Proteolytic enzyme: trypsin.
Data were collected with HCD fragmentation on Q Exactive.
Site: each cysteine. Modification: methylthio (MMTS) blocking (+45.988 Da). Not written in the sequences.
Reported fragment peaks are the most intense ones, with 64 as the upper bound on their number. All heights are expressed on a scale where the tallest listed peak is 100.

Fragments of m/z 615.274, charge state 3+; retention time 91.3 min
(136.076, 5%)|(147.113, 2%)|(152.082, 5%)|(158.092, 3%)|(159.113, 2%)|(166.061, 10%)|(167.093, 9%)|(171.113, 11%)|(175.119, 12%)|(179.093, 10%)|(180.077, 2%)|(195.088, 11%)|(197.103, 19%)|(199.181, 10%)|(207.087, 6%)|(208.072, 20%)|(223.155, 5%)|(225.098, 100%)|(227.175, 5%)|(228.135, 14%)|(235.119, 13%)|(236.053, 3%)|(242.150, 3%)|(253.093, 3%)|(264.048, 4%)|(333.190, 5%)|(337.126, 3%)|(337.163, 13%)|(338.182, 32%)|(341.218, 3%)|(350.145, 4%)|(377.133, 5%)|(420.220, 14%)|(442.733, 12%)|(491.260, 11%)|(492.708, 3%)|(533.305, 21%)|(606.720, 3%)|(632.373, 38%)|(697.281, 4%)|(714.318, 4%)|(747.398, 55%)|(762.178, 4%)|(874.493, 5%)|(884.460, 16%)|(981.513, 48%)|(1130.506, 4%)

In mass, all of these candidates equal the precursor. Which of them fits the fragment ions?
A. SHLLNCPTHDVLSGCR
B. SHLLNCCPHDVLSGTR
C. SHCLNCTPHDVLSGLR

Candidate B. The counts of b and y ions that match are 6 for A, 15 for B and 2 for C.

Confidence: 0.99
Labelled peaks: 175.119 (y(1)) | 333.190 (y(3)) | 420.220 (y(4)) | 533.305 (y(5)) | 632.373 (y(6)) | 747.398 (y(7)) | 884.460 (y(8)) | 442.733 (y(8)++) | 981.513 (y(9)) | 491.260 (y(9)++) | 1130.506 (y(10)) | 697.281 (y(12)++) | 225.098 (b(2)) | 338.182 (b(3)) | 606.720 (b(10)++) | 158.092 (y(1)-NH3) | 207.087 (b(2)-H2O) | 197.103 (a(2)) | 199.181 (int(LL-CO)) | 227.175 (int(LL)) | 228.135 (int(LN)) | 235.119 (int(PH)) | 236.053 (int(NC-CO)) | 253.093 (int(HD)) | 264.048 (int(NC)) | 341.218 (int(LLN)) | 350.145 (int(PHD)) | 377.133 (int(LNC))